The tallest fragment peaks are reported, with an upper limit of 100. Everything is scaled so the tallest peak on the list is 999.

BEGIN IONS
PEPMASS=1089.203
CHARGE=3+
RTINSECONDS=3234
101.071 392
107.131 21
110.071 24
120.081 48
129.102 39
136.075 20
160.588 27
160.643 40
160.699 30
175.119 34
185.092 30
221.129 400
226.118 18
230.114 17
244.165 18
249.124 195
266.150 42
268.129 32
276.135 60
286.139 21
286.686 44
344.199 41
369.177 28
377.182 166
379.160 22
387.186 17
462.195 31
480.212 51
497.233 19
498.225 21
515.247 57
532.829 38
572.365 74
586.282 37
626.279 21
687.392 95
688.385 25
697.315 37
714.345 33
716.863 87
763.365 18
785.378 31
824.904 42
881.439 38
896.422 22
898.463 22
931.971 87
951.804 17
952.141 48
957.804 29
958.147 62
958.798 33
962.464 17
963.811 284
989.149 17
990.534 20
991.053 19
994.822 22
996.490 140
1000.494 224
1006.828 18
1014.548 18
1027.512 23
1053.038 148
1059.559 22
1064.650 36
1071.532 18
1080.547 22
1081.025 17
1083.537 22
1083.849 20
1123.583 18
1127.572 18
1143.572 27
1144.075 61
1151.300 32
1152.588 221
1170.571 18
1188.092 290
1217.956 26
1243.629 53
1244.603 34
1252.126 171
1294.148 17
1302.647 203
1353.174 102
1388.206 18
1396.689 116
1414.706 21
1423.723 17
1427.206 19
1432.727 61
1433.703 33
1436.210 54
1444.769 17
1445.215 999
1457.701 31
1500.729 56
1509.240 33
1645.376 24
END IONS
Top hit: TFQPSTTQAQALETLTDSMAEVLDDRQLR, probability 99%
Modifications: none | Calculated monoisotopic mass: 3264.5932 Da | Backbone bonds with an ion: 17 of 28 | Protein: Putative PTS IIA-like nitrogen-regulatory protein PtsN (Amuc_2048, B2UP87) | Position in protein: 21-49 | Organism: Akkermansia muciniphila
Peak assignments:
101.07: Q immonium
120.08: F immonium
175.12: y1
185.09: internal PS
221.13: a2
226.12: internal QP
230.11: internal TQ
249.12: b2
268.13: internal PST-18
276.14: internal FQ
286.14: internal PST
286.69: y4^2+
344.20: y5^2+
377.18: b3
387.19: internal PSTT
515.25: internal PSTTQ
572.37: y4
586.28: internal PSTTQA
687.39: y5
716.86: y12^2+
763.37: b7
824.90: y14^2+
881.44: y15^2+
898.46: y7-17
931.97: y16^2+
962.46: b9
963.81: y26^3+
996.49: y17^2+
1053.04: y18^2+
1083.54: p-17^3+
1143.57: y20-18^2+
1144.08: y20-17^2+
1152.59: y20^2+
1188.09: y21^2+
1243.63: y22-17^2+
1252.13: y22^2+
1294.15: y23-17^2+
1302.65: y23^2+
1353.17: y24^2+
1396.69: y25^2+
1414.71: y12-18
1432.73: y12
1436.21: y26-18^2+
1445.22: y26^2+
1500.73: y27-17^2+
1509.24: y27^2+

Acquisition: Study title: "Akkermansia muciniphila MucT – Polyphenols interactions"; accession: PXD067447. The sample was prepared from Akkermansia muciniphila ATCC BAA-835. Experimental condition: strain: MucT (ATCC BAA-835); material: cells; medium: basal medium; treatment: vehicle control; time: 21 h. Digest: trypsin. Fragmentation by HCD; spectra measured on Orbitrap Exploris 480.